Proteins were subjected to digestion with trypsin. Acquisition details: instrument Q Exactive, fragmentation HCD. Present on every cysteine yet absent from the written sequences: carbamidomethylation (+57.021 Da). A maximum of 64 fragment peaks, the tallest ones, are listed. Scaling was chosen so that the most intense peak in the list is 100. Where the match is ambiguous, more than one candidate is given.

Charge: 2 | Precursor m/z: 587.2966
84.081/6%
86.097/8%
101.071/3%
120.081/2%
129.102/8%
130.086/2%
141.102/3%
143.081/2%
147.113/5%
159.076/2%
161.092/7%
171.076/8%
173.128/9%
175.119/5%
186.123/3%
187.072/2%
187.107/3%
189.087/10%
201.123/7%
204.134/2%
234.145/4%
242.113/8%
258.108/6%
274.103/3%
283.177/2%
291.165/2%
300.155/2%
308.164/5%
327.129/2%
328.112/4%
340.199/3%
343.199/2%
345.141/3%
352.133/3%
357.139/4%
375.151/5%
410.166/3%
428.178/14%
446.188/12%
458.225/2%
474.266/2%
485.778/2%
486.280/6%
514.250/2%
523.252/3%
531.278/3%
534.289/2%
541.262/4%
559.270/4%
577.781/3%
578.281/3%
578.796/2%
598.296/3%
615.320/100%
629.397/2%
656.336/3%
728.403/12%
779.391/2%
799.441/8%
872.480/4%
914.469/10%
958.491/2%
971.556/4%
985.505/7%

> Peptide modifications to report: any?
No, none.

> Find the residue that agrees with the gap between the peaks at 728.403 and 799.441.
Taking the difference yields 71.038, in agreement with alanine (A), residue mass 71.037.

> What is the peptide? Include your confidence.
TSADAIPQQSR
Probability correct: 0.99

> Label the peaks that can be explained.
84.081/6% n/a
86.097/8% imm L/I
101.071/3% imm Q
120.081/2% n/a
129.102/8% n/a
130.086/2% n/a
141.102/3% n/a
143.081/2% n/a
147.113/5% n/a
159.076/2% internal-SA
161.092/7% a2
171.076/8% b2-H2O
173.128/9% n/a
175.119/5% y1
186.123/3% n/a
187.072/2% internal-AD
187.107/3% n/a
189.087/10% b2
201.123/7% n/a
204.134/2% n/a
234.145/4% n/a
242.113/8% b3-H2O
258.108/6% internal-ADA
274.103/3% internal-SAD
283.177/2% n/a
291.165/2% n/a
300.155/2% internal-DAI
308.164/5% y5^2
327.129/2% n/a
328.112/4% n/a
340.199/3% n/a
343.199/2% n/a
345.141/3% internal-SADA
352.133/3% n/a
357.139/4% b4-H2O
375.151/5% b4
410.166/3% n/a
428.178/14% b5-H2O
446.188/12% b5
458.225/2% n/a
474.266/2% n/a
485.778/2% n/a
486.280/6% n/a
514.250/2% n/a
523.252/3% n/a
531.278/3% a6
534.289/2% n/a
541.262/4% b6-H2O
559.270/4% b6
577.781/3% n/a
578.281/3% n/a
578.796/2% n/a
598.296/3% y5-NH3
615.320/100% y5
629.397/2% n/a
656.336/3% n/a
728.403/12% y6
779.391/2% n/a
799.441/8% y7
872.480/4% n/a
914.469/10% y8
958.491/2% n/a
971.556/4% n/a
985.505/7% y9

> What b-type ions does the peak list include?
b2, b4, b5 and b6.

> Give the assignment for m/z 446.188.
The m/z 446.188 peak is b5, meaning the first 5 residues (TSADA), charge 1+.